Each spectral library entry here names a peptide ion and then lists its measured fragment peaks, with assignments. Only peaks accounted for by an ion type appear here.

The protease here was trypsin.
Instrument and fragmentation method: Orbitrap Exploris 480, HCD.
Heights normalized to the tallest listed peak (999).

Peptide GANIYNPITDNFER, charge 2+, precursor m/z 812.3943
101.071 ... 60 <a2>
120.081 ... 55 <imm F>
129.066 ... 69 <b2>
136.076 ... 208 <imm Y>
175.119 ... 95 <y1>
183.149 ... 45 <PI-CO internal>
200.139 ... 96 <NI-CO internal>
211.145 ... 65 <PI internal>
228.134 ... 73 <NI internal>
243.109 ... 404 <b3>
328.198 ... 218 <a4>
356.192 ... 150 <b4>
502.234 ... 53 <b5-NH3>
519.260 ... 55 <b5>
565.271 ... 117 <y4>
616.269 ... 53 <b6-NH3>
680.297 ... 53 <y5>
781.347 ... 131 <y6>
803.881 ... 49 <prec-NH3^2>
894.432 ... 55 <y7>
991.484 ... 999 <y8>
1105.528 ... 518 <y9>
1268.590 ... 489 <y10>
1381.674 ... 65 <y11>
Confidence in the match: 99%